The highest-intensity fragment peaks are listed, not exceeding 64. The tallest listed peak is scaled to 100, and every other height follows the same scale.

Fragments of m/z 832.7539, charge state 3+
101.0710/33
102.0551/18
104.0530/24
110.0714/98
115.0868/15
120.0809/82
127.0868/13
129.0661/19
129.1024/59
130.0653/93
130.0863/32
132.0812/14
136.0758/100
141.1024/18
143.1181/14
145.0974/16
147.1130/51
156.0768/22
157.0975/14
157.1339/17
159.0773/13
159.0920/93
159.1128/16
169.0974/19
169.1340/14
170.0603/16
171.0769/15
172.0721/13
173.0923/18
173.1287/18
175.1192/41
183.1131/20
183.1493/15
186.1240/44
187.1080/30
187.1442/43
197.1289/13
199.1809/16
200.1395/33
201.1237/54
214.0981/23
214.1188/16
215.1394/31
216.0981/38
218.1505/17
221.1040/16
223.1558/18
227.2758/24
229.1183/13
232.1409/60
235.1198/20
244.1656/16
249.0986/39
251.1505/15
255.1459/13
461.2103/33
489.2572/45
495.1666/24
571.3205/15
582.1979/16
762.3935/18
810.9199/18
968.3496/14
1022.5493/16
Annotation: 156.08 = y1 +H, 255.15 = y2 +V, 489.26 = y4 +PH, 762.39 = y13^2, 810.92 = y14^2 +P, 215.14 = b2 +TL, 197.13 = b2-H2O, 187.14 = a2, 102.06 = E immonium, 110.07 = H immonium, 120.08 = F immonium, 136.08 = Y immonium, 159.09 = W immonium
Best candidate: TLEWATSSPPPFYNFAVVPHVH
Match probability: 70%
Could also be: something else - 30%
Neutral mass: 2495.240 Da

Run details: Enzymatic digestion was performed using trypsin. MS/MS fragmentation: HCD.